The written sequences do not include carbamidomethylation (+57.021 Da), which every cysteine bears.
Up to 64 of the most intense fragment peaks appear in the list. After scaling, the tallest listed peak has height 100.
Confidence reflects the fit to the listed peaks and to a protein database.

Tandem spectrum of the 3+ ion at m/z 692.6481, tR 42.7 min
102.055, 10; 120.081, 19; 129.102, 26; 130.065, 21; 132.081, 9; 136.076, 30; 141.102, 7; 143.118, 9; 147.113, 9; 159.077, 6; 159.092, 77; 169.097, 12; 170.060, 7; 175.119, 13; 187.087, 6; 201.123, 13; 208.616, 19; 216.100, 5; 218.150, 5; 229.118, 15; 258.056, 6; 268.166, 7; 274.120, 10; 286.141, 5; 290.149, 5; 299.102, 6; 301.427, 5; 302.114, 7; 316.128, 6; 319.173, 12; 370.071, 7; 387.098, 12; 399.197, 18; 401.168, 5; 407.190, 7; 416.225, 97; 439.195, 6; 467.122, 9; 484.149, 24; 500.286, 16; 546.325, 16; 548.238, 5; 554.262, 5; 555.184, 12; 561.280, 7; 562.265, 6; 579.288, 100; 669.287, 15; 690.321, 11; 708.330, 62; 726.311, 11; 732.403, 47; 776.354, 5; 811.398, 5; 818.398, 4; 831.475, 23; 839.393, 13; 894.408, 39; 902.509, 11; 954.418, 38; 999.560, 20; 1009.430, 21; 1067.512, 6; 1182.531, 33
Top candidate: KYDFDGLDLDWEYPGSR (99%)
Modified residues: none; Calculated monoisotopic mass: 2074.9272 Da; Precursor mass error: -2.3 ppm; Matched intensity: 67%; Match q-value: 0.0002; Precursor neutral mass: 2074.922 Da
Peak identities:
102.055, 10 <Imm-E>; 120.081, 19 <Imm-F>; 129.102, 26 <?>; 130.065, 21 <?>; 132.081, 9 <?>; 136.076, 30 <Imm-Y>; 141.102, 7 <?>; 143.118, 9 <?>; 147.113, 9 <?>; 159.077, 6 <?>; 159.092, 77 <Imm-W>; 169.097, 12 <?>; 170.060, 7 <?>; 175.119, 13 <y_1>; 187.087, 6 <?>; 201.123, 13 <LD-CO internal>; 208.616, 19 <y_4 2+>; 216.100, 5 <?>; 218.150, 5 <?>; 229.118, 15 <LD internal>; 258.056, 6 <?>; 268.166, 7 <?>; 274.120, 10 <DW-CO internal>; 286.141, 5 <DGL internal>; 290.149, 5 <y_5 2+>; 299.102, 6 <?>; 301.427, 5 <?>; 302.114, 7 <DW internal>; 316.128, 6 <WE internal>; 319.173, 12 <y_3>; 370.071, 7 <?>; 387.098, 12 <?>; 399.197, 18 <y_4-NH3>; 401.168, 5 <DGLD internal>; 407.190, 7 <b_3>; 416.225, 97 <y_4>; 439.195, 6 <y_7-NH3 2+>; 467.122, 9 <?>; 484.149, 24 <?>; 500.286, 16 <?>; 546.325, 16 <?>; 548.238, 5 <?>; 554.262, 5 <b_4>; 555.184, 12 <?>; 561.280, 7 <y_5-H2O>; 562.265, 6 <y_5-NH3>; 579.288, 100 <y_5>; 669.287, 15 <b_5>; 690.321, 11 <y_6-H2O>; 708.330, 62 <y_6>; 726.311, 11 <b_6>; 732.403, 47 <?>; 776.354, 5 <?>; 811.398, 5 <a_7>; 818.398, 4 <?>; 831.475, 23 <?>; 839.393, 13 <b_7>; 894.408, 39 <y_7>; 902.509, 11 <?>; 954.418, 38 <b_8>; 999.560, 20 <?>; 1009.430, 21 <y_8>; 1067.512, 6 <b_9>; 1182.531, 33 <b_10>

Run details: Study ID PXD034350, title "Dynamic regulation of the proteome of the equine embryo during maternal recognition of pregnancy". The sample originates from Equus caballus. The sample: material: embryo (conceptus). The digesting enzyme was trypsin. The mass spectrometer used was Q Exactive HF, with HCD as the fragmentation method.